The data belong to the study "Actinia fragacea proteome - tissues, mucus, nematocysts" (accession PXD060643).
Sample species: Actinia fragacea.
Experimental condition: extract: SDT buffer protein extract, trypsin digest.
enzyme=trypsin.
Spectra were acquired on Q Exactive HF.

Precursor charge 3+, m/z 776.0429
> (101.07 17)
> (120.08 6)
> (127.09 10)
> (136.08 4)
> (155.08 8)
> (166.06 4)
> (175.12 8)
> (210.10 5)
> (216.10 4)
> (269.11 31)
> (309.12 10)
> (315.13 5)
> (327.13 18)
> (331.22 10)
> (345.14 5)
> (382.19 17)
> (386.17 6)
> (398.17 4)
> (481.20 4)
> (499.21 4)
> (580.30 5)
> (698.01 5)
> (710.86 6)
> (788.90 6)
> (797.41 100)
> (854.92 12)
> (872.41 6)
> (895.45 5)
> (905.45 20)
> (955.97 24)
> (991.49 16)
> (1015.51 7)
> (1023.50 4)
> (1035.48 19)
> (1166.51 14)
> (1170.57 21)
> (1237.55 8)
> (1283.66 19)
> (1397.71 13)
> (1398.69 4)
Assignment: ESQATTDPSSSTTLIFDVDRR, probability 0.90
PTMs: none | Molecular formula: C96H156N28O39 | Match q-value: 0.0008 | Source protein: Major antigen-like (LOC116302483, A0A6P8IMP2) | Position in protein: 2836-2856 | Neutral mass: 2325.107 Da | Stretches of unproven order: E1-Q3, P8-D19
Matched peaks:
101.07,immonium Q
120.08,immonium F
175.12,y1
216.10,SQ internal
327.13,b3-H2O
331.22,y2
345.14,b3
398.17,b4-H2O
499.21,b5-H2O
788.90,y14-NH3^2
797.41,y14^2
854.92,y15^2
905.45,y16^2
955.97,y17^2
991.49,y18^2